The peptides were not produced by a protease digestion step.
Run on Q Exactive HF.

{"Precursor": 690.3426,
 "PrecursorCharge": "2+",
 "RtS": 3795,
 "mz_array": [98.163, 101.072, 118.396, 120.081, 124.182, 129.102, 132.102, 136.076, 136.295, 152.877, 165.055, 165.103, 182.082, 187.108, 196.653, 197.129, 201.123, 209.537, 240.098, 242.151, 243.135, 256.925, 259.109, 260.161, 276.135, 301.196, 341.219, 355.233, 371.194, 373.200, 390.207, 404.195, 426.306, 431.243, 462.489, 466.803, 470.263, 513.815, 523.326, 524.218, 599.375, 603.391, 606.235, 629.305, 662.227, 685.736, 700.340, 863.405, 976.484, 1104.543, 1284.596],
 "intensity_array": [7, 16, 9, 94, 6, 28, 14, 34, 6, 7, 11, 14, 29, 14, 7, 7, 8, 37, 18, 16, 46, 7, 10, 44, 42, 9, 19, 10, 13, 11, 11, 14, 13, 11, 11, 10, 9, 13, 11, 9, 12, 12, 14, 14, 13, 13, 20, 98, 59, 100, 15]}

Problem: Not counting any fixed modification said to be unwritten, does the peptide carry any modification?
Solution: No reportable modification.

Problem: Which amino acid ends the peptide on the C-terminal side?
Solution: Tyrosine [Y].

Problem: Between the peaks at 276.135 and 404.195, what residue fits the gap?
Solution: Between the peaks lies a gap of 128.060, matching glutamine (Q), for which the residue mass is 128.059.

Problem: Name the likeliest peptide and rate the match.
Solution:
1) FQQIYARQYY [99%]

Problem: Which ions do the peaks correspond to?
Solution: y8 1104.543, y6 863.405, imm F 120.081, y7 976.484, b2 276.135, imm Y 136.076, y1 182.082, y5 700.340, QI internal 242.151, imm Q 101.072, y4 629.305, b3 404.195, b2-NH3 259.109

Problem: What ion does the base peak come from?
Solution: The ion y8 accounts for m/z 1104.543: the last 8 residues (QIYARQYY), charge 1+.

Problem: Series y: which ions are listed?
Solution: y1, y4, y5, y6, y7 and y8.

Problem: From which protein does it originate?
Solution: Homocysteine-responsive endoplasmic reticulum-resident ubiquitin-like domain member 1 protein (HERPUD1, Q15011), residues 173 to 182.

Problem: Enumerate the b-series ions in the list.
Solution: b2 and b3.